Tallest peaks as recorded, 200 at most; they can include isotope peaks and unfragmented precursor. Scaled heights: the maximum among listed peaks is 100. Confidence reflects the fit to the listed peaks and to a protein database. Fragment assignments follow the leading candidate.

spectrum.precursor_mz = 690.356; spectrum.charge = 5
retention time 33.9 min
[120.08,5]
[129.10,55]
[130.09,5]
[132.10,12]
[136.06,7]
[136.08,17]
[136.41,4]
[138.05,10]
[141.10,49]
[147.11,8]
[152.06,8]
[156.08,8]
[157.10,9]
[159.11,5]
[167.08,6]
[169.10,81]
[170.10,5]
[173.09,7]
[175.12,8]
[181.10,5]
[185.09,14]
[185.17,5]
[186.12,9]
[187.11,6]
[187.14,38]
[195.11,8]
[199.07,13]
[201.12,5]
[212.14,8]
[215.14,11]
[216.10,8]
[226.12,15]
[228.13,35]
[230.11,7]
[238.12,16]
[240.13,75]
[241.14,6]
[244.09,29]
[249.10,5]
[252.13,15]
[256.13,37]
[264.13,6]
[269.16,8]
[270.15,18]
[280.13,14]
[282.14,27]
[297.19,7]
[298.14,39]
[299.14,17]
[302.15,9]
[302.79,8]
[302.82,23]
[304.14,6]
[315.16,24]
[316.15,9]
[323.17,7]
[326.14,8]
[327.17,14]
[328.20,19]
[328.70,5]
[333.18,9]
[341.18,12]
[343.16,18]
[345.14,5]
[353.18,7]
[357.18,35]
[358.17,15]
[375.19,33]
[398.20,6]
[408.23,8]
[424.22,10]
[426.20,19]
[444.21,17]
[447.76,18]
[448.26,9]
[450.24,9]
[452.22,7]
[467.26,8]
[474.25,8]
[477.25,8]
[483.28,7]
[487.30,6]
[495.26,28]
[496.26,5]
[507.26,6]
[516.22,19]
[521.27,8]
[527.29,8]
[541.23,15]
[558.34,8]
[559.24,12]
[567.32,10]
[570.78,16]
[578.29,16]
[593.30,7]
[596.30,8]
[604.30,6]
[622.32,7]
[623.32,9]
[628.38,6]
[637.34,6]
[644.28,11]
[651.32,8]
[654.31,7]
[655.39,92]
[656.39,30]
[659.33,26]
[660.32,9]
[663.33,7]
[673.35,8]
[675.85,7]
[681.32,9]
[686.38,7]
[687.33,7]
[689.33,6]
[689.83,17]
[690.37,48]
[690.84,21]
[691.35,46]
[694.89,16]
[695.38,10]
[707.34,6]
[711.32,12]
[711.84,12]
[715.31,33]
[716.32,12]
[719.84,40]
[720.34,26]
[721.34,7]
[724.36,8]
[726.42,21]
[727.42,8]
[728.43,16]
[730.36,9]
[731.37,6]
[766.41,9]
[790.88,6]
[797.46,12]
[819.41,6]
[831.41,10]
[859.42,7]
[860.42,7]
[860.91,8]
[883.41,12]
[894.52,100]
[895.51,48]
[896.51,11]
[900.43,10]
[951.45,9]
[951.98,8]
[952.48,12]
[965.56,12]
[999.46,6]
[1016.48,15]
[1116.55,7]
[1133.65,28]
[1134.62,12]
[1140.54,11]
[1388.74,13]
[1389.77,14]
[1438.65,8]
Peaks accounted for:
147.11  y(1) +K
487.30  y(4) +SRP
558.34  y(5) +A
655.39  y(6) +P
328.20  y(6)^2
726.42  y(7) +A
797.46  y(8) +A
894.52  y(9) +P
447.76  y(9)^2
965.56  y(10) +A
483.28  y(10)^2
1133.65  y(12) +PA
567.32  y(12)^2
1388.74  y(15) +PAS
694.89  y(15)^2
304.14  b(2) +M(+15.99)R
516.22  b(4) +PD
644.28  b(5) +Q
715.31  b(6) +A
358.17  b(6)^2
883.41  b(8) +PA
1140.54  b(10) +KE
570.78  b(10)^2
1438.65  b(13) +PSN
719.84  b(13)^2
860.42  b(16)^2 +PPS
687.33  b(20)^3
129.10  y(1)-H2O
130.09  y(1)-NH3
686.38  y(15)-NH3^2
452.22  b(4)-CH4SO
651.32  b(6)-CH4SO
819.41  b(8)-CH4SO
654.31  b(12)-NH3^2
711.32  b(13)-NH3^2
900.43  b(17)-NH3^2
238.12  internal-SPA-H2O
240.13  internal-APA
252.13  internal-ATP-H2O
256.13  internal-SPA
264.13  internal-PPS-H2O
270.15  internal-ATP
282.14  internal-PPS
297.19  internal-PAK
299.14  internal-PSN
327.17  internal-SPAA
341.18  internal-PAAT
353.18  internal-PSPA
357.18  internal-TPAS
424.22  internal-PSPAA
450.24  internal-PPSPA
495.26  internal-PASPAA
521.27  internal-PPSPAA
241.14  internal-APA isotope
448.26  y(9)^2 isotope
496.26  internal-PASPAA isotope
656.39  y(6) isotope
695.38  y(15)^2 isotope
716.32  b(6) isotope
720.34  b(13)^2 isotope
727.42  y(7) isotope
860.91  b(16)^2 isotope
895.51  y(9) isotope
896.51  y(9) 2nd isotope
Likeliest peptide: M(+15.99)RPDQAPAKEPSNPPSPAATPASPAAPAAPASRPK, highly likely
Mods: oxidation on M1
Molecular formula: C148H239N45O48S
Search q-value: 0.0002
Source protein: Probable RNA-binding protein sce3 (ALT_3464, A0AAN4T9I1)
Residues: 291-325
Neutral mass: 3446.744 Da

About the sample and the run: Sample conditions: material: conidial surface peptides (trypsin shaving); medium: potato dextrose agar. The digestion used trypsin. The experiment used Q Exactive HF as its mass spectrometer.